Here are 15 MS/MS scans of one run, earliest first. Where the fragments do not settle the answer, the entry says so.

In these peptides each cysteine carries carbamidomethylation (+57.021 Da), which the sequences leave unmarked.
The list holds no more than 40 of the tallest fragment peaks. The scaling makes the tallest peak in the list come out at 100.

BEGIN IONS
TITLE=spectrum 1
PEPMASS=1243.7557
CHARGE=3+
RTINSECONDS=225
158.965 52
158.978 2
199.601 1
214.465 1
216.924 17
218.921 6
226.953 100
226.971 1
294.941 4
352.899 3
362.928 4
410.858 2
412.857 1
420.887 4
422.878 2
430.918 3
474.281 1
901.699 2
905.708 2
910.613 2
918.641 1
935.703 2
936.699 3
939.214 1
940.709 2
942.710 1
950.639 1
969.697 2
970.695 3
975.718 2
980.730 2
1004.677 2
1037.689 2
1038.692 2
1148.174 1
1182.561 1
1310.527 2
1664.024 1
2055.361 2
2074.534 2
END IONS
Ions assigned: none made
Plausible peptides: no reliable match
Precursor neutral mass: 3728.245 Da

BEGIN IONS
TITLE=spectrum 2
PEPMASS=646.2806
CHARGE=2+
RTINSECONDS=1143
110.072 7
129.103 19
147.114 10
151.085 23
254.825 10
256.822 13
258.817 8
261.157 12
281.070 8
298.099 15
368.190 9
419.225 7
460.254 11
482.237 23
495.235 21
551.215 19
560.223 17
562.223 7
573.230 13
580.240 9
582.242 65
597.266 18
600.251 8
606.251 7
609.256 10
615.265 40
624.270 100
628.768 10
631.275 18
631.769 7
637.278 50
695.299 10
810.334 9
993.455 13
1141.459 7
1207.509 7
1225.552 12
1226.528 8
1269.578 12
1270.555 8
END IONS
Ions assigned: none made
Plausible peptides: none found
Precursor neutral mass: 1290.547 Da

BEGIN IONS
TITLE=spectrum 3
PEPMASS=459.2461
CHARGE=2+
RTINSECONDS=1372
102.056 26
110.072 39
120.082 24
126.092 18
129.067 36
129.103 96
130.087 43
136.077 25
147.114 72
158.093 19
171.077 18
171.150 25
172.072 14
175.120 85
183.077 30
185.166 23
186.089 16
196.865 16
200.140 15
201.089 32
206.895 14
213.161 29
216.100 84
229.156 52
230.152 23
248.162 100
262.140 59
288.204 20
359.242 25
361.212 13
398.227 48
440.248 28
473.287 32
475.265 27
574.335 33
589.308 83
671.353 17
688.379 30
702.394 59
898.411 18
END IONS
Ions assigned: 175.120 [y(1)], 475.265 [y(4)], 589.308 [y(5)], 702.394 [y(6)], 216.100 [b(2)], 158.093 [y(1)-NH3]
Plausible peptides:
  TNINNVSR: very likely, 85%
  something unlisted: long shot, 15%
Molecular formula: C36H64N14O14 | Precursor mass error: +5.4 ppm | Precursor neutral mass: 916.478 Da

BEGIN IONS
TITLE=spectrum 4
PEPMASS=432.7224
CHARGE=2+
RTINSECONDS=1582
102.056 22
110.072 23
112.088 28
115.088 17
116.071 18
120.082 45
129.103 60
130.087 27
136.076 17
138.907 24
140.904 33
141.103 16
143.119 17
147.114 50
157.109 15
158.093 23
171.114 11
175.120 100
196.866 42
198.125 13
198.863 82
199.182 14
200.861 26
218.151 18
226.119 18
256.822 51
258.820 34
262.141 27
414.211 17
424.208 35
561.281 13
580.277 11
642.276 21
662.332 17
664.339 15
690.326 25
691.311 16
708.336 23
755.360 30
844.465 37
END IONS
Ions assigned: none made
Plausible peptides: not identified
Precursor neutral mass: 863.430 Da

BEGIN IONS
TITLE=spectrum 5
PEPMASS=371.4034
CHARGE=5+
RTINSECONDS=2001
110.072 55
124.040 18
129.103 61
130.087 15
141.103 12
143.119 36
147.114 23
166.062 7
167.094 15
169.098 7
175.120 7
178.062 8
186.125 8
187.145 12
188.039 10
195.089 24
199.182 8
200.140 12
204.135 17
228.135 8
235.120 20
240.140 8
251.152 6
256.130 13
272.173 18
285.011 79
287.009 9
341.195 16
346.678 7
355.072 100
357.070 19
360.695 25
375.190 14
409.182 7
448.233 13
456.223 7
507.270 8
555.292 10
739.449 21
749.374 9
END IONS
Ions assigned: none made
Plausible peptides: unknown
Precursor neutral mass: 1851.981 Da

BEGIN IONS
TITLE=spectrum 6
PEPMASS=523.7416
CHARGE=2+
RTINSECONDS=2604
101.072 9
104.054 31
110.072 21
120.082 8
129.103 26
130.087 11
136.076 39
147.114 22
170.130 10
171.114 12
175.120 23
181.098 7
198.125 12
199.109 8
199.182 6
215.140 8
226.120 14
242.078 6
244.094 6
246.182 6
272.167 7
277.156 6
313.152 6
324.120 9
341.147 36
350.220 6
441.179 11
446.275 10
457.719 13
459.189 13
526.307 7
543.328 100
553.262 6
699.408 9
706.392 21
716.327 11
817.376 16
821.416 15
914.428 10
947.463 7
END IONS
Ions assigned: none made
Plausible peptides: unassigned
Precursor neutral mass: 1045.469 Da

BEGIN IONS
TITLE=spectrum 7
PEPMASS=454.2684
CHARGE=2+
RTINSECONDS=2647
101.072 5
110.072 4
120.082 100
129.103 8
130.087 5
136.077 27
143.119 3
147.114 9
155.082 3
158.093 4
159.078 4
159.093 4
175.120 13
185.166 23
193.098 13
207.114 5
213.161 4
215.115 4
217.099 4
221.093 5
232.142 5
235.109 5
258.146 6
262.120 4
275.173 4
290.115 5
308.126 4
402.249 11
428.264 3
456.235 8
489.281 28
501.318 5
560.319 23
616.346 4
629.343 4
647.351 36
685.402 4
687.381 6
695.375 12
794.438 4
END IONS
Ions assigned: 147.114 [y(1)], 275.173 [y(2)], 695.375 [y(6)], 794.438 [y(7)], 213.161 [b(2)], 129.103 [y(1)-H2O], 130.087 [y(1)-NH3], 258.146 [y(2)-NH3], 185.166 [a(2)], 290.115 [internal GSY-H2O], 308.126 [internal GSY], 101.072 [Q immonium], 136.077 [Y immonium]
Plausible peptides:
  LVGSYLQK: likely, 70%
  something unlisted: long shot, 30%
Precursor neutral mass: 906.522 Da

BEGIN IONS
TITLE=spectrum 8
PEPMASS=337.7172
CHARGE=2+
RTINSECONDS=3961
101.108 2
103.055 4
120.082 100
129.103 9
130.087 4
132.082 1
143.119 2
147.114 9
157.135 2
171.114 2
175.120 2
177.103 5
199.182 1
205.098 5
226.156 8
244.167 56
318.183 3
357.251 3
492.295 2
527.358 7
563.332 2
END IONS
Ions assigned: none made
Plausible peptides: no confident match
Precursor neutral mass: 673.420 Da

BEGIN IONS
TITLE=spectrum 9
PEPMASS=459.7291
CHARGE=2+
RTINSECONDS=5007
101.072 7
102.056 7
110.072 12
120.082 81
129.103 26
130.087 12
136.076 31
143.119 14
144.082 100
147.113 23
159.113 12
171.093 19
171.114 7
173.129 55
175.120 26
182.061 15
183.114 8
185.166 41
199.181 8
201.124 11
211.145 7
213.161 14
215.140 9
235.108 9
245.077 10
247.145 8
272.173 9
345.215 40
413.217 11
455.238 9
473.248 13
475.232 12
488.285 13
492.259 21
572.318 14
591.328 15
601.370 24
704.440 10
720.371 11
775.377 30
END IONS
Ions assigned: none made
Plausible peptides: unassigned
Precursor neutral mass: 917.444 Da

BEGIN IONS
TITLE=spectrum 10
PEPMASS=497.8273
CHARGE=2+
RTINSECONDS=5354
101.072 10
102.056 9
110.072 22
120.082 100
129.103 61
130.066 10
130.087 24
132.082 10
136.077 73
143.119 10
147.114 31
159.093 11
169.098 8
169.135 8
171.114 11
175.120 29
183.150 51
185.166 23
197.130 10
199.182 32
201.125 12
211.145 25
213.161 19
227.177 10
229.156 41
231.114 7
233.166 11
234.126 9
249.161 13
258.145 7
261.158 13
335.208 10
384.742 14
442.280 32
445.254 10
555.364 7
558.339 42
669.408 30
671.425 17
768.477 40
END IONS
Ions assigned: 175.120 [y(1)], 445.254 [y(4)], 558.339 [y(5)], 671.425 [y(6)], 768.477 [y(7)], 384.742 [y(7)(2+)], 227.177 [b(2)], 199.182 [a(2)], 101.072 [Q immonium]
Plausible peptides:
  ILPILQAAR: very likely, 90%
Molecular formula: C46H83N13O11 | Precursor mass error: +6.6 ppm | Precursor neutral mass: 993.640 Da

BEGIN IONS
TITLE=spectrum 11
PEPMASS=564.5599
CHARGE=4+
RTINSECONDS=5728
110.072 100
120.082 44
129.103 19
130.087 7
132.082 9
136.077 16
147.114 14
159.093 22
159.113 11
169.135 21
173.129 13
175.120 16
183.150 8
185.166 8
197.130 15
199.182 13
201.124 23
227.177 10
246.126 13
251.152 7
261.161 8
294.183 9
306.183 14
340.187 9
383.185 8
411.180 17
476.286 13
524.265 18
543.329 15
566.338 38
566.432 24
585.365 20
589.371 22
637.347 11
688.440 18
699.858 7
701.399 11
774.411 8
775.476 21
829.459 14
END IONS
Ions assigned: none made
Plausible peptides: unknown
Precursor neutral mass: 2254.210 Da

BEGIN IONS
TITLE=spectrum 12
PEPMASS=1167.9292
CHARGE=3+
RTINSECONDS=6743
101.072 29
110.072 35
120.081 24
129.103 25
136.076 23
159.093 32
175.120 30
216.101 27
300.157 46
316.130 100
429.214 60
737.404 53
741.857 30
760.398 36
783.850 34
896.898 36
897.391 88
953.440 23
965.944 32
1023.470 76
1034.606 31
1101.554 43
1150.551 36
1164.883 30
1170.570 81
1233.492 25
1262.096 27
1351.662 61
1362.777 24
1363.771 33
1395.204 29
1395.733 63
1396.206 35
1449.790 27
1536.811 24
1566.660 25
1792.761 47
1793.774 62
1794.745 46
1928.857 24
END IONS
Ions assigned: 175.120 [y(1)], 737.404 [y(6)], 1034.606 [y(9)], 1362.777 [y(12)], 1395.204 [y(25)(2+)], 300.157 [b(3)], 101.072 [Q immonium], 110.072 [H immonium], 1363.771 [y(12) iso1]
Plausible peptides:
  IGELDANPCCGTHLTSTAQIQSIALLHQSPIR: toss-up, 60%
  something unlisted: toss-up, 40%
Precursor neutral mass: 3500.766 Da

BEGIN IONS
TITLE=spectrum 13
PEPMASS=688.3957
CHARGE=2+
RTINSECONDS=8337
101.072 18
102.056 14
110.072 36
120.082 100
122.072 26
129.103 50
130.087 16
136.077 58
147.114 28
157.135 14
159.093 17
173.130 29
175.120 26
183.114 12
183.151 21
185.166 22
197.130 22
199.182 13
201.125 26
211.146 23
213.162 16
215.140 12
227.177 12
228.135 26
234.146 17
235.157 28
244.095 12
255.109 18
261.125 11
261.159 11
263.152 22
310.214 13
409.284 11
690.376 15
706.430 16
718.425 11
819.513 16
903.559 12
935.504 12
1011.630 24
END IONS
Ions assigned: none made
Plausible peptides: unknown
Precursor neutral mass: 1374.777 Da

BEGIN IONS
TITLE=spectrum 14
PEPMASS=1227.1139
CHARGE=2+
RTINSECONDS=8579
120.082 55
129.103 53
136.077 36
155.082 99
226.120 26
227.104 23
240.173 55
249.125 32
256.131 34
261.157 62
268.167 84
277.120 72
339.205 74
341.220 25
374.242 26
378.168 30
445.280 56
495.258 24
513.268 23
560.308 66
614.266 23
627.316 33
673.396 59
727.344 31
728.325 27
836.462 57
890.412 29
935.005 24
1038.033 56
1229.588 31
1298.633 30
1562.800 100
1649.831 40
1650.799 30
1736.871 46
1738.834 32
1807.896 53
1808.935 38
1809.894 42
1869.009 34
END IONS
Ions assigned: none made
Plausible peptides: unidentified
Precursor neutral mass: 2452.213 Da

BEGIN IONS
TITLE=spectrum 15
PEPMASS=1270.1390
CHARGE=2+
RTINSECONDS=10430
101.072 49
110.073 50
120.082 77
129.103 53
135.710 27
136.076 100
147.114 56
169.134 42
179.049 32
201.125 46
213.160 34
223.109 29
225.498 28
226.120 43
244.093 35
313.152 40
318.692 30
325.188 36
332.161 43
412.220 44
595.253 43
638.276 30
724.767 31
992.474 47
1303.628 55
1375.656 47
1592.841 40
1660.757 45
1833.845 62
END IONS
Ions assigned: none made
Plausible peptides: no reliable match
Precursor neutral mass: 2538.263 Da

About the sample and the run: The sample analysed here came from Candida albicans. The study examines how loss of the main mitochondrial RNA-degrading complex (mtEXO) changes the mitochondrial proteome of Candida albicans. Proteins from mitochondria isolated from mutant and control strains were compared by LC-MS/MS. The peptides result from digestion with trypsin. Instrument and fragmentation method: LTQ Orbitrap Elite, HCD.